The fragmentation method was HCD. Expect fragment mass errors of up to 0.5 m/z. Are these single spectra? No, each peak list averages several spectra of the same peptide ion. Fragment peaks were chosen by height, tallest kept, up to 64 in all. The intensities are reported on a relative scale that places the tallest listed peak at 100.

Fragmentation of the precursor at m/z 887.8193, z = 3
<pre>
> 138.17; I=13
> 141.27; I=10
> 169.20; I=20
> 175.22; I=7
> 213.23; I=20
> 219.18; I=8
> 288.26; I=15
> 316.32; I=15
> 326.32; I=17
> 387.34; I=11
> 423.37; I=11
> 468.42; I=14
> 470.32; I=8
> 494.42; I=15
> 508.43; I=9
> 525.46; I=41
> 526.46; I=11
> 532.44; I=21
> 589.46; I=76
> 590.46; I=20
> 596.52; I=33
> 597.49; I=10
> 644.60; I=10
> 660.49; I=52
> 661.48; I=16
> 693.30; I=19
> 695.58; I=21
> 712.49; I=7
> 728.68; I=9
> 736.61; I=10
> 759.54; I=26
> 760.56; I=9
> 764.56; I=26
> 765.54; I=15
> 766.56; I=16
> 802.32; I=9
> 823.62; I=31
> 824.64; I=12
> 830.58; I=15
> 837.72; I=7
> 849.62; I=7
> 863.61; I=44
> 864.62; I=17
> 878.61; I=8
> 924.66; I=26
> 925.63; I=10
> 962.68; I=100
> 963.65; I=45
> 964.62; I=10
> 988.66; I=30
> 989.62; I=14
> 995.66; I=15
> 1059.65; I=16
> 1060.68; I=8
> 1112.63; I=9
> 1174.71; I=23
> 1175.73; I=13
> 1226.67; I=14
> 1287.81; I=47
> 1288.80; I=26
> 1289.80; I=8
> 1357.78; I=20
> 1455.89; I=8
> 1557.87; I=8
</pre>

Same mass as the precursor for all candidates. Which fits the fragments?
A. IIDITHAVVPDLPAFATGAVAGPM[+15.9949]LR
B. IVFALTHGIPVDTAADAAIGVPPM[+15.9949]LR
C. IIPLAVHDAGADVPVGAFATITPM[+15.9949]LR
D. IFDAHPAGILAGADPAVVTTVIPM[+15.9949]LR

It is A, IIDITHAVVPDLPAFATGAVAGPM[+15.9949]LR. Matched b and y fragment ions: 21 for A, 8 for B, 10 for C and 5 for D.

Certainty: 0.99
Assigned peaks:
| m/z | ion |
|---|---|
| 175.22 | y1 |
| 288.26 | y2 |
| 532.44 | y4 |
| 589.46 | y5 |
| 660.49 | y6 |
| 759.54 | y7 |
| 830.58 | y8 |
| 988.66 | y10 |
| 1059.65 | y11 |
| 764.56 | b7 |
| 863.61 | b8 |
| 962.68 | b9 |
| 1174.71 | b11 |
| 1287.81 | b12 |
| 644.60 | b12^2+ |
| 693.30 | b13^2+ |
| 1455.89 | b14 |
| 728.68 | b14^2+ |
| 837.72 | b16^2+ |
| 1357.78 | y14-NH3 |
| 802.32 | y16^2+ or b15^2+ |
| 590.46 | y5 iso1 |
| 661.48 | y6 iso1 |
| 760.56 | y7 iso1 |
| 765.54 | b7 iso1 |
| 864.62 | b8 iso1 |
| 963.65 | b9 iso1 |
| 989.62 | y10 iso1 |
| 1060.68 | y11 iso1 |
| 1175.73 | b11 iso1 |
| 1288.80 | b12 iso1 |